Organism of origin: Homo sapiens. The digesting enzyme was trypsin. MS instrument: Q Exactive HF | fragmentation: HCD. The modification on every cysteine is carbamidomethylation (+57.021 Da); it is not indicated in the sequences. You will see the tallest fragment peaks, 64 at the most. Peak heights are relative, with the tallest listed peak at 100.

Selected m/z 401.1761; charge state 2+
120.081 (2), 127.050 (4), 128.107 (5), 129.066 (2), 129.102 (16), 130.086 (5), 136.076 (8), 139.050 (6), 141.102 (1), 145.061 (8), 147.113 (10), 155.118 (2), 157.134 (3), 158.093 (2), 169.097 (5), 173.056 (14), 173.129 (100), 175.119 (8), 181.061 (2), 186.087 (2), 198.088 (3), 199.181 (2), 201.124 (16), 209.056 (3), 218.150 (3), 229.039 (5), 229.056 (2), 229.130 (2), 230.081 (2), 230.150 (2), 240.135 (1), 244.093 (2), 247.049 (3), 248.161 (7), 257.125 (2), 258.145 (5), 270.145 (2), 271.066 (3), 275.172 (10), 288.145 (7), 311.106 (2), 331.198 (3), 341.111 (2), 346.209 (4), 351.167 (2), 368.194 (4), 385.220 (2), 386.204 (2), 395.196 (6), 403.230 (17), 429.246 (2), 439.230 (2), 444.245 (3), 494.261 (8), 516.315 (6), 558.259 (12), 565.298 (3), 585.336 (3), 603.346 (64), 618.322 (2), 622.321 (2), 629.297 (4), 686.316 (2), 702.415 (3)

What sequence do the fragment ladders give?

The precursor at m/z 401.1761, charge 2+, has a neutral mass of 800.338 Da.

y series, read from the C-terminus, starting from water plus a proton (19.018):
y1 147.113: +128.095 = K
y2 248.161: +101.048 = T
y3 395.196: +147.035 = M(+15.99)
y4 558.259: +163.063 = Y
y5 629.297: +71.038 = A
y6 686.316: +57.019 = G
Delta mass, final y ion to intact peptide (MH+): 115.03 = D

b-ion series, N-terminus onward, starting at 1.007 (a proton):
b2 173.056: +172.049 = a gap, perhaps D + G
b3 244.093: +71.037 = A

matched_peptide = DGAYM(ox)TK; calculated_mass = 800.337 Da.

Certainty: secure
Peak labels:
129.102 y(1)-H2O
130.086 y(1)-NH3
136.076 imm(Y)
145.061 a(2)
147.113 y(1)
173.056 b(2)
230.150 y(2)-H2O
244.093 b(3)
248.161 y(2)
331.198 y(3)-CH4SO
395.196 y(3)
494.261 y(4)-CH4SO
558.259 y(4)
565.298 y(5)-CH4SO
622.321 y(6)-CH4SO
629.297 y(5)
686.316 y(6)